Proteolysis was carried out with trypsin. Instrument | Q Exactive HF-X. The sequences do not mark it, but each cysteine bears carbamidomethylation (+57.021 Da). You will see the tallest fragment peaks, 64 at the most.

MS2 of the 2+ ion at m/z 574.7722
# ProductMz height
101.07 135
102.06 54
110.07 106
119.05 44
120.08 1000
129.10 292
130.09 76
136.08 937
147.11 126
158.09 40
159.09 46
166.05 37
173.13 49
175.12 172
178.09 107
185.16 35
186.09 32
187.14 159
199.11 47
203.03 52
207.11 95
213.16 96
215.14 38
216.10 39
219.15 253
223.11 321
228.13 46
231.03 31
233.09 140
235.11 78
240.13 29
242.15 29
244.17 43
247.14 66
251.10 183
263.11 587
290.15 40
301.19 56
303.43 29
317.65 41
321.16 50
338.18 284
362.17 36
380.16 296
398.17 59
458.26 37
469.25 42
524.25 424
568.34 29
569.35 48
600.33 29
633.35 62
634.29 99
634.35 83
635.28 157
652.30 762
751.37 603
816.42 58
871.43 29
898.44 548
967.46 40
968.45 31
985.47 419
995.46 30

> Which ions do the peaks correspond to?
101.07 is Imm-Q | 102.06 is Imm-E | 120.08 is Imm-F | 136.08 is Imm-Y | 158.09 is y1-NH3 | 175.12 is y1 | 186.09 is internal-QG | 207.11 is internal-SF-CO | 219.15 is internal-FV-CO | 223.11 is a2 | 228.13 is internal-VQ | 233.09 is b2-H2O | 235.11 is internal-SF | 247.14 is internal-FV | 251.10 is b2 | 317.65 is y5-H2O++ | 321.16 is y2-NH3 | 338.18 is y2 | 380.16 is b3-H2O | 398.17 is b3 | 524.25 is y4 | 634.29 is y5-H2O | 635.28 is y5-NH3 | 652.30 is y5 | 751.37 is y6 | 898.44 is y7 | 967.46 is y8-H2O | 968.45 is y8-NH3 | 985.47 is y8

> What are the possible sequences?
YSFVQGEYR
Chance of being right: 0.99
Alternative assignments: n/a

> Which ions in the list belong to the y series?
y1, y2, y4, y5, y6, y7 and y8.